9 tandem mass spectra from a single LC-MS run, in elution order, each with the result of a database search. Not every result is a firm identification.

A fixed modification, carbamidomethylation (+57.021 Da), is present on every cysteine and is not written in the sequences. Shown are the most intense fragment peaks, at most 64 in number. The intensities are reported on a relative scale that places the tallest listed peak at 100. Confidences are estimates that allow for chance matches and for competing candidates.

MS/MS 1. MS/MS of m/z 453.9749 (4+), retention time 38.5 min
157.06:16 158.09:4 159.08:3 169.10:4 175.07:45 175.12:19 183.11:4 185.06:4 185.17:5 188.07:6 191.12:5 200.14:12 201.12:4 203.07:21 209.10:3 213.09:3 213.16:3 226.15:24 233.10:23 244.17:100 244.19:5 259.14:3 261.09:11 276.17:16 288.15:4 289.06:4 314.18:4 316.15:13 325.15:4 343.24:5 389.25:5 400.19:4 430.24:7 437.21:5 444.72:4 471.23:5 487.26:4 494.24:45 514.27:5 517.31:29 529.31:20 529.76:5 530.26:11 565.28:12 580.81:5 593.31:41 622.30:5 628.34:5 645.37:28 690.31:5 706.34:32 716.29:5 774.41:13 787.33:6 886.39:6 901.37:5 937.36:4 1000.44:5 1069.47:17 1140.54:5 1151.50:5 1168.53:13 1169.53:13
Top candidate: DSAKPANAGRDEEEVPK [90%]
Share of listed intensity explained: 34%
Species: Ruegeria pomeroyi
Precursor neutral mass: 1811.870 Da
Matched peaks: y2 (244.17), a2 (175.07), y13 2+ (706.34), y2-H2O (226.15), b2 (203.07), y10 2+ (565.28), y11 2+ (622.30), y9 2+ (529.76), y3 (343.24), y13 3+ (471.23), b2-H2O (185.06)

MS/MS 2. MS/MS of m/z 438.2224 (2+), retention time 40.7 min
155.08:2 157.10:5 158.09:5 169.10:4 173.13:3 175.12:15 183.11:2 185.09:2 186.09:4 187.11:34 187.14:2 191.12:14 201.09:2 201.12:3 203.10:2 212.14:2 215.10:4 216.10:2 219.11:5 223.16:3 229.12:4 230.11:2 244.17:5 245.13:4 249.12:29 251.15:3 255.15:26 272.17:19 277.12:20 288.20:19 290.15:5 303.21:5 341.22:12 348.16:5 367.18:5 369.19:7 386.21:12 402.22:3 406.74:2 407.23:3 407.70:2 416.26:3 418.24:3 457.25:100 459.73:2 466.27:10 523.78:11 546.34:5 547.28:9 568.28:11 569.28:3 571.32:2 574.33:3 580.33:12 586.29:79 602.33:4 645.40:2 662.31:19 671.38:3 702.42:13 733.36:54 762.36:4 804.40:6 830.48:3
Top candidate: AAFEANPR [99%]
Share of listed intensity explained: 62%
Species: Ruegeria pomeroyi
Precursor neutral mass: 874.430 Da
Matched peaks: y4 (457.25), y5 (586.29), y6 (733.36), int(FE-CO) (249.12), y2-NH3 (255.15), int(FE) (277.12), y2 (272.17), y1 (175.12), int(AF-CO) (191.12), y3 (386.21), y5-H2O (568.28), y3-NH3 (369.19), y7 (804.40), y1-NH3 (158.09), int(AF) (219.11), int(AFE) (348.16), b3 (290.15), y6 2+ (367.18), int(EA) (201.09)

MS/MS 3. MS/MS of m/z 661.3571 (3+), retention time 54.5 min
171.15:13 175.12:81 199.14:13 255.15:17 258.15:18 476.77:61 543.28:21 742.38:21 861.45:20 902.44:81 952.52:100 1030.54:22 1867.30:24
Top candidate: KGHHEAELKPLAQSHATK [60%]
Precursor neutral mass: 1981.049 Da
Matched peaks: y9 (952.52), b8 (902.44), y9 2+ (476.77), b9 (1030.54), y7 (742.38), y5 (543.28)

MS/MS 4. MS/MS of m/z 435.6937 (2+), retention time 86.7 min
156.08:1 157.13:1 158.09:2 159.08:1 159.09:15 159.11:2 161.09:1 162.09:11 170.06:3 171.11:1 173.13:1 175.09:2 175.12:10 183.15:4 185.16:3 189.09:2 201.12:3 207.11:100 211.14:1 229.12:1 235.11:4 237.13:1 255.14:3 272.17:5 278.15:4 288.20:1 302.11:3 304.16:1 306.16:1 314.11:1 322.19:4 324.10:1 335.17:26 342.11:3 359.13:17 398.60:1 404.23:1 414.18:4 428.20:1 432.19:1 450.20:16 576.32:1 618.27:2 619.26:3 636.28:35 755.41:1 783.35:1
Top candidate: SFWDGMK [99%]
Share of listed intensity explained: 74%
Species: Ruegeria pomeroyi
Precursor neutral mass: 869.373 Da
Matched peaks: a2 (207.11), y5 (636.28), y3 (335.17), int(WDG) (359.13), y4 (450.20), W immonium (159.09), b2 (235.11), y2 (278.15), y5-NH3 (619.26), int(WD) (302.11), y5-H2O (618.27), y4-H2O (432.19), y6 (783.35)

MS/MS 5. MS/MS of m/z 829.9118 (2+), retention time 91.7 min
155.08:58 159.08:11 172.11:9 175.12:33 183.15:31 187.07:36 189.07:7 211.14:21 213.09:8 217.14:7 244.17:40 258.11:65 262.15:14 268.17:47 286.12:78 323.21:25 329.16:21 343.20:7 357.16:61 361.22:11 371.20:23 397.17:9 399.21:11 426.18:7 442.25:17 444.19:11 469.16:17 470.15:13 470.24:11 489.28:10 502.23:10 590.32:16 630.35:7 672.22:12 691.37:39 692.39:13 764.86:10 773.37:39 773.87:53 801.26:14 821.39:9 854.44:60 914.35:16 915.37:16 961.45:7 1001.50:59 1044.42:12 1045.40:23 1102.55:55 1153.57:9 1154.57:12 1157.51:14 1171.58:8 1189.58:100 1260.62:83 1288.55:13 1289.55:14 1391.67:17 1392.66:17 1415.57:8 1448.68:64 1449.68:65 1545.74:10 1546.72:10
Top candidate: LPGMASTFYTTQVSR [99%]
Share of listed intensity explained: 69%
Species: Ruegeria pomeroyi
Precursor neutral mass: 1657.809 Da
Matched peaks: y10 (1189.58), y11 (1260.62), int(PGM) (286.12), y13 M+1 (1449.68), y13 (1448.68), int(PGMA) (357.16), y7 (854.44), y8 (1001.50), int(PG) (155.08), y9 (1102.55), y14 2+ M+1 (773.87), b3 (268.17), y14 2+ (773.37), y6 (691.37), y1 (175.12), a2 (183.15), b2 (211.14), y12 M+1 (1392.66), a5 (442.25), y12 (1391.67), y5 (590.32), y2 (262.15), b4 (399.21), y3 (361.22), int(AS) (159.08), b5 (470.24), int(PGMAS) (444.19), y4 (489.28), y14-NH3 2+ (764.86), y14 (1545.74), y10-H2O (1171.58), int(GM) (189.07)
Looks chimeric with: DAAIMLEAMCGHDPK/2 at m/z 829.87, with b2 (187.07), y2 (244.17), b3 (258.11), b5 (502.23), y9 (1044.42), y10 (1157.51), y11 (1288.55), b13 (1415.57)

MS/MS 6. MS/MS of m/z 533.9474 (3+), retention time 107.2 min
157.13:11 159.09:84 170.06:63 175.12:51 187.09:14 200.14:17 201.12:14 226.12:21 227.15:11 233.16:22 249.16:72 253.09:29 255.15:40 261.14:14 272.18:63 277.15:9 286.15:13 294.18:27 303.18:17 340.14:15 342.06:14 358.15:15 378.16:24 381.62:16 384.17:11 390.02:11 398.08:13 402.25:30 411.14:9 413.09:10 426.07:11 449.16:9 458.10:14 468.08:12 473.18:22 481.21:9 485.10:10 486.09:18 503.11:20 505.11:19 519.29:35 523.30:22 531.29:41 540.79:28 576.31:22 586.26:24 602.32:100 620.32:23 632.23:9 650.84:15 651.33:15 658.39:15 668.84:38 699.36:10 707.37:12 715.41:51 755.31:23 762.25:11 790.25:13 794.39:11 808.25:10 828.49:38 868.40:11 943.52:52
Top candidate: WIGYHDLLAEVQR [99%]
Share of listed intensity explained: 41%
Species: Ruegeria pomeroyi
Precursor neutral mass: 1598.820 Da
Matched peaks: y5 (602.32), W immonium (159.09), a2 (272.18), y8 (943.52), y6 (715.41), y1 (175.12), y4 (531.29), y7 (828.49), y3 (402.25), y9 2+ (540.79), int(GYHD) (473.18), y2 (303.18), int(GYH) (358.15), y11 2+ M+1 (651.33), y11 2+ (650.84), y2-NH3 (286.15)

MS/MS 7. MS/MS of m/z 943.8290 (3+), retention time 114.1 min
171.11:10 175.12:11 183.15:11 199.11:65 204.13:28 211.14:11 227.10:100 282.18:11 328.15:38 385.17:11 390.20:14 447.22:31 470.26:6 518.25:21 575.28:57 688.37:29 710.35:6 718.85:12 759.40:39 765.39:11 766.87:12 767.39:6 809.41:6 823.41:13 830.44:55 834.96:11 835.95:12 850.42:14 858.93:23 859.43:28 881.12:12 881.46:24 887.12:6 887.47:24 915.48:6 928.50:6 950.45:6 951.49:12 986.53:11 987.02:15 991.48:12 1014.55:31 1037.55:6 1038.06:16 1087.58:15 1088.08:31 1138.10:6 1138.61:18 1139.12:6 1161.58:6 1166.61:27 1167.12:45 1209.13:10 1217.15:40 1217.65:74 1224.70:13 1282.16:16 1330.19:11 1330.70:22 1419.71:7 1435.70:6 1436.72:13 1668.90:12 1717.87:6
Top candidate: GIPETGTTTFRPPYSPIAIAALGAGGEGK [99%]
Share of listed intensity explained: 55%
Species: Ruegeria pomeroyi
Precursor neutral mass: 2828.465 Da
Matched peaks: y25 2+ M+1 (1217.65), y7 (575.28), y10 (830.44), y24 2+ M+1 (1167.12), y25 2+ (1217.15), y9 (759.40), int(PET) (328.15), y5 (447.22), y12 (1014.55), y22 2+ M+1 (1088.08), y8 (688.37), y2 (204.13), y24 2+ (1166.61), y6 (518.25), y20 2+ M+1 (987.02), y22 2+ (1087.58), y4 (390.20), y14 (1224.70), y18 (1668.90), y18 2+ (834.96), y27 2+ (1330.19), int(PETG) (385.17), int(PIA) (282.18), y20 2+ (986.53), b2 (171.11), b11 (1161.58), y27 3+ (887.12), y23 2+ (1138.10)

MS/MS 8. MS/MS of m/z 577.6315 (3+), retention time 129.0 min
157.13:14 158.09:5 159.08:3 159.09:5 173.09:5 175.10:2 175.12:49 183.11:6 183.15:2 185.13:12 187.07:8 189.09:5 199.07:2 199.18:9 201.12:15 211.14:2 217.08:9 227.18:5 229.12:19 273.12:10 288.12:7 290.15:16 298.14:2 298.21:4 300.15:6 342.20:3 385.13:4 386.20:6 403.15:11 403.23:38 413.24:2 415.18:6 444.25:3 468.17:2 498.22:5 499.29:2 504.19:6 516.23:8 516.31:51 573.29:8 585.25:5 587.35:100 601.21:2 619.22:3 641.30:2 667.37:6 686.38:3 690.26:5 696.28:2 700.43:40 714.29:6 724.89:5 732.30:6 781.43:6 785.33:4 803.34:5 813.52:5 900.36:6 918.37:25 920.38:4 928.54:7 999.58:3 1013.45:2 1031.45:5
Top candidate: LDADTSEADLLALIDR [99%]
Share of listed intensity explained: 86%
Species: Ruegeria pomeroyi
Precursor neutral mass: 1729.873 Da
Matched peaks: y5 (587.35), y4 (516.31), y1 (175.12), y6 (700.43), y3 (403.23), b9 (918.37), b2 (229.12), y2 (290.15), a2 (201.12), int(LA-CO) (157.13), int(LA) (185.13), int(DADT) (403.15), y2-NH3 (273.12), int(DT) (217.08), int(LL-CO) (199.18), b5 (516.23), int(DA) (187.07), int(ADT) (288.12), y8 (928.54), b7-H2O (714.29), b4 (415.18), b9-H2O (900.36), y3-NH3 (386.20), b3 (300.15), b7 (732.30), b8 (803.34), y1-NH3 (158.09), y7 (813.52), int(TS) (189.09), b5-H2O (498.22), b10 (1031.45), int(LL) (227.18), b6-H2O (585.25), int(LLA) (298.21), b8-H2O (785.33), int(DA-CO) (159.08), y6-NH3 2+ (342.20), y9 (999.58), int(ADLL) (413.24), b10-H2O (1013.45), int(DT-H2O) (199.07), y4-NH3 (499.29)

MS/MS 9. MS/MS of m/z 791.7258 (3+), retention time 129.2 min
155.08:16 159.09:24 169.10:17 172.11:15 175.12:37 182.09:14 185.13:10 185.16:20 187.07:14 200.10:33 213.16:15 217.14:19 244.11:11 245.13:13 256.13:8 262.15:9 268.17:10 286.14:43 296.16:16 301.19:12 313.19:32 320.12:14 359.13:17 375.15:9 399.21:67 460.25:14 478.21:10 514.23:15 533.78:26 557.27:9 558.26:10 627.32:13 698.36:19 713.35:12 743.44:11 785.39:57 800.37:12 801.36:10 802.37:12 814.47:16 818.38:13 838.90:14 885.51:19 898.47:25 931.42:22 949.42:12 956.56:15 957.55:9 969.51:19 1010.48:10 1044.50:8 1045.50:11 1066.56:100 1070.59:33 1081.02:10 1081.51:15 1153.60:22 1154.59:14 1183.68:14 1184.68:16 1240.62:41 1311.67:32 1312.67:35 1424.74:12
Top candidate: QAIFDGWMIASSPALSALDHSR [99%]
Share of listed intensity explained: 70%
Species: Ruegeria pomeroyi
Precursor neutral mass: 2372.156 Da
Matched peaks: y10 (1066.56), y3 (399.21), y7 (785.39), y12 (1240.62), y1 (175.12), y13 M+1 (1312.67), b2 (200.10), b3 (313.19), y13 (1311.67), y10 2+ (533.78), y8 (898.47), W immonium (159.09), b8-H2O (931.42), y11 (1153.60), int(MI-CO) (217.14), y9 (969.51), y6 (698.36), int(DGW) (359.13), int(PA) (169.10), b3-NH3 (296.16), a2 (172.11), y4 (514.23), b4 (460.25), int(FDG) (320.12), b2-H2O (182.09), y5 (627.32), b7 (818.38), int(MI) (245.13), b7-H2O (800.37), b8 (949.42), y14 (1424.74), int(GW) (244.11), b7-NH3 (801.36), int(AI) (185.13), int(GWM) (375.15), b5-H2O (557.27), y2 (262.15), int(SPA) (256.13), b9-H2O (1044.50)

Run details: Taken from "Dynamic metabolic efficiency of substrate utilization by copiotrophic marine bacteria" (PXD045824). The study covers Alteromonas macleodii and Ruegeria pomeroyi DSS-3. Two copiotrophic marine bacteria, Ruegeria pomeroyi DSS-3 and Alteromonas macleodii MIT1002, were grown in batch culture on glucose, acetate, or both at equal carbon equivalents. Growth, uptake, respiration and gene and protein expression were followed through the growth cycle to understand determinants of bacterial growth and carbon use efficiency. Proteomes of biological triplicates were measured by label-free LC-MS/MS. The sample: strain: DSS-3; material: cells; medium: acetate. Proteins were digested with trypsin. The instrument was Orbitrap Fusion.